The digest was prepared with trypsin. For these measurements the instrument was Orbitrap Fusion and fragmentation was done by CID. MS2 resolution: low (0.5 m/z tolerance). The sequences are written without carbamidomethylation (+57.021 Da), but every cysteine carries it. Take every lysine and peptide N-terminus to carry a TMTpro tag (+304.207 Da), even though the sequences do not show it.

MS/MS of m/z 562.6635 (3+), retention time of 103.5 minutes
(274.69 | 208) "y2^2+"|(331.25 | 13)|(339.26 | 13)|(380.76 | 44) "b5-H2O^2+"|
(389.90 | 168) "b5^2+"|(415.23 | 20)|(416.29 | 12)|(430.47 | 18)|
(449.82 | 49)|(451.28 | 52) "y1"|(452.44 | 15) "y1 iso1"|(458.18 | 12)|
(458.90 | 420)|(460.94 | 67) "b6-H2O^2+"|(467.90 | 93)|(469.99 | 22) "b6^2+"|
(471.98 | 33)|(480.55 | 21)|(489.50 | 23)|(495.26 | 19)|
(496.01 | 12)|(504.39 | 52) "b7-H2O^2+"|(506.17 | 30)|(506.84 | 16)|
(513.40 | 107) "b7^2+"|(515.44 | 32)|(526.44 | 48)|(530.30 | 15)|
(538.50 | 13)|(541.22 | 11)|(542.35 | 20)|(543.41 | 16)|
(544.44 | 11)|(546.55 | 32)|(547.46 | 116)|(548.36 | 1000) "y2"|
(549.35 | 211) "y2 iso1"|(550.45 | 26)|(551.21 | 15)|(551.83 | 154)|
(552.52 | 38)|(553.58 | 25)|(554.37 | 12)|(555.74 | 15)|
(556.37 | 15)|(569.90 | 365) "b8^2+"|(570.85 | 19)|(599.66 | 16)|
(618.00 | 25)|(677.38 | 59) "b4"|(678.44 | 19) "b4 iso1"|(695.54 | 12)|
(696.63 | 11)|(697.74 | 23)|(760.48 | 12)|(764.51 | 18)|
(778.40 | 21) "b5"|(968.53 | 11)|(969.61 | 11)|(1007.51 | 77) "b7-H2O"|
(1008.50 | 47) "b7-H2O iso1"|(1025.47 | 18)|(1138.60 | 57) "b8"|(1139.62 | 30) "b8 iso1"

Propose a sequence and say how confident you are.
TSALTCSLPK (99%)

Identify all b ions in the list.
b4, b5, b6, b7 and b8.

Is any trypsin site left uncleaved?
No.